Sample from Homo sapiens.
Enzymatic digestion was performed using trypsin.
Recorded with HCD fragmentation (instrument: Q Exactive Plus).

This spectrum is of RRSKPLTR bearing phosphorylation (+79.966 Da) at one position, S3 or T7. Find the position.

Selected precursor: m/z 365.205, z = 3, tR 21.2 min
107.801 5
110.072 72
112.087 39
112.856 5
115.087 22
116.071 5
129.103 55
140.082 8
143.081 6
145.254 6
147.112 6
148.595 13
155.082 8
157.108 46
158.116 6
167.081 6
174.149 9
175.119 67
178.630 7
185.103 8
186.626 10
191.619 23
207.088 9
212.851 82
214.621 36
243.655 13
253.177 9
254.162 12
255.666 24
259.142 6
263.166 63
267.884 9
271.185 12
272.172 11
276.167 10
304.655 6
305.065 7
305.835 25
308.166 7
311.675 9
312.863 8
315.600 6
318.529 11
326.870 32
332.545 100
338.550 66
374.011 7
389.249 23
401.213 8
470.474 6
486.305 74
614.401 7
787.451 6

Position of the modification: S3. Written out: RRS[+79.9663]KPLTR. Take y4++ at 243.655, y3+ at 389.249 and y4+ at 486.305: this evidence fits S3 and not T7.

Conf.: 0.99
Labelled peaks: 175.119 y1+ +R; 276.167 y2+ +T; 389.249 y3+ +L; 486.305 y4+ +P; 243.655 y4++; 614.401 y5+ +K; 157.108 b2++ +RR; 304.655 b4++ +S[+79.9663]K; 259.142 y2-NH3+; 148.595 b2-NH3++; 191.619 b3-H3PO4++; 255.666 b4-H3PO4++; 401.213 b6-NH3++; 332.545 parent-H3PO4+++; 112.087 imm(R-NH3)